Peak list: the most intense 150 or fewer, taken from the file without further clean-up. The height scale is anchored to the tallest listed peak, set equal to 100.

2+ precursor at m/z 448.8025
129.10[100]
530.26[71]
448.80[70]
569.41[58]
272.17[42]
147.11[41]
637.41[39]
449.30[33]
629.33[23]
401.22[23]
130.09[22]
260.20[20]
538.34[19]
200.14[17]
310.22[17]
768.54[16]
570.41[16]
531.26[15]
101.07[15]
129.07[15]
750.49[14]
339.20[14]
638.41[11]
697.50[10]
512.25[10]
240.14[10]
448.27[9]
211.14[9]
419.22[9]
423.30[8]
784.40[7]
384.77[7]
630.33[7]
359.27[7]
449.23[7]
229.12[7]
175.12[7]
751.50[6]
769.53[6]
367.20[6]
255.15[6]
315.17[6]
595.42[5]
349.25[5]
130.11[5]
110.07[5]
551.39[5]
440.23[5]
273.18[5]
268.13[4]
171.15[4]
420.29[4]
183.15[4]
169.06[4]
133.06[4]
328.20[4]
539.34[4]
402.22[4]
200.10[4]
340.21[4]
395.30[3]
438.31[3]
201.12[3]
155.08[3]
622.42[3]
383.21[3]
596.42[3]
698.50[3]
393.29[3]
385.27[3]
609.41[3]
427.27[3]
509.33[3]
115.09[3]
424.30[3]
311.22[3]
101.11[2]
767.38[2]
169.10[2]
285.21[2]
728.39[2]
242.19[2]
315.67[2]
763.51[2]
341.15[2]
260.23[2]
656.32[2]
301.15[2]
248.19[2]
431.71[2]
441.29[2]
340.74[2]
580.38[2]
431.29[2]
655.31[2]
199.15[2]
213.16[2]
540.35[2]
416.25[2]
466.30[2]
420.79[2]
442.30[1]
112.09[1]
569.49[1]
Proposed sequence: GAAKPIVLK [confident]
PTMs: none | Monoisotopic mass: 895.5855 Da | Share of listed intensity explained: 57% | Backbone bonds with an ion: 7 of 8 | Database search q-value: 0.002 | Peptide ends: one end was not made by the enzyme
Interpreted peaks: 101.07: a2; 101.11: imm(K); 129.07: b2; 129.10: y1-H2O; 130.09: y1-NH3; 130.11: y1-H2O M+1; 147.11: y1; 200.10: b3; 242.19: y2-H2O; 260.20: y2; 285.21: y5 2+; 310.22: int(PIV); 328.20: b4; 340.74: y6-NH3 2+; 349.25: y6 2+; 359.27: y3; 384.77: y7 2+; 385.27: y7 2+ M+1; 420.29: y8 2+; 420.79: y8 2+ M+1; 438.31: int(KPIV); 448.80: parent 2+; 449.30: parent 2+ M+1; 538.34: b6; 539.34: b6 M+1; 569.41: y5; 570.41: y5 M+1; 609.41: a7; 637.41: b7; 638.41: b7 M+1; 697.50: y6; 698.50: y6 M+1; 750.49: b8; 751.50: b8 M+1; 768.54: y7; 769.53: y7 M+1

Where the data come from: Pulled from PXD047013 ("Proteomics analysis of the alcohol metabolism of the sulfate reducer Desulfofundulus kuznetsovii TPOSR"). The origin of the sample is Desulfofundulus sp. TPOSR. Experimental condition: strain: TPOSR (DSM 110707); genome: GCF_011393055.1; material: cells; treatment: lactate (20 mM) as electron donor; time: mid-exponential phase. The digesting enzyme was trypsin. Instrument: Orbitrap Exploris 480, HCD.